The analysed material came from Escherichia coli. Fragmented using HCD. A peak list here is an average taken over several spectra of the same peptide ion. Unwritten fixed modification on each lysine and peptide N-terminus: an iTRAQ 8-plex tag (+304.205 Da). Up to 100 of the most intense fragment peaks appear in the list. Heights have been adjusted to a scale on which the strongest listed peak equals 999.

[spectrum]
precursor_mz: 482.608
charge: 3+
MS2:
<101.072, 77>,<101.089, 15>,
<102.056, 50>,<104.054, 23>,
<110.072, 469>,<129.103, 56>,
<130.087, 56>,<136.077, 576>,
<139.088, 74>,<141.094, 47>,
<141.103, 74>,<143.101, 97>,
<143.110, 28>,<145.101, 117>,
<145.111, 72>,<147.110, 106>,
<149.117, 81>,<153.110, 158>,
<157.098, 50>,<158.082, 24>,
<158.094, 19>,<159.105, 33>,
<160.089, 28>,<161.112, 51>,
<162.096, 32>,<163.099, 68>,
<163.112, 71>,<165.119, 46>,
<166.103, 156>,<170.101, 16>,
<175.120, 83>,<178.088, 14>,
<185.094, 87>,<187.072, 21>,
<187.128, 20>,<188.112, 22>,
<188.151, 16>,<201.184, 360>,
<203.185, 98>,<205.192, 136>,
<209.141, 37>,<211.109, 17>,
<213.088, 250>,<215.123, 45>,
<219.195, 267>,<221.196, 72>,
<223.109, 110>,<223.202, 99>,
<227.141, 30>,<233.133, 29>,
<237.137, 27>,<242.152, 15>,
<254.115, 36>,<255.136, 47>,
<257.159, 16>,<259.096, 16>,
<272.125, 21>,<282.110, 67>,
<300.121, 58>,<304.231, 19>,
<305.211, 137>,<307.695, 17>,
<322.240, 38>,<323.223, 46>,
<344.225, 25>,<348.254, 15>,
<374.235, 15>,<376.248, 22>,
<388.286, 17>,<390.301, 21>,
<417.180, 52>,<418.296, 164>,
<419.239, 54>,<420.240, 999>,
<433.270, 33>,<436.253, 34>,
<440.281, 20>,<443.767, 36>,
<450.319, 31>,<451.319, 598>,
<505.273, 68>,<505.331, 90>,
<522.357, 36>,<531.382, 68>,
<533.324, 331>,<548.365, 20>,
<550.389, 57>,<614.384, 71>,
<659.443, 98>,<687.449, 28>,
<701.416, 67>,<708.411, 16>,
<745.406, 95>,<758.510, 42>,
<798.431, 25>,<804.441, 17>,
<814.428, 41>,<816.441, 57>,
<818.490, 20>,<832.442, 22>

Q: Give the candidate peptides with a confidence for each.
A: DLPDSYK
Assignment confidence: firm

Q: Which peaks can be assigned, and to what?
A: 136.077 is Y immonium; 282.110 is PDS-18 internal; 300.121 is PDS internal; 305.211 is whole tag; 307.695 is y(2)^2; 420.240 is b(1); 451.319 is y(1); 505.331 is a(2); 533.324 is b(2); 614.384 is y(2); 701.416 is y(3); 745.406 is b(4); 798.431 is y(4)-18; 804.441 is a(5); 814.428 is b(5)-18; 816.441 is y(4); 832.442 is b(5)

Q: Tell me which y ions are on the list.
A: y1, y2, y3 and y4.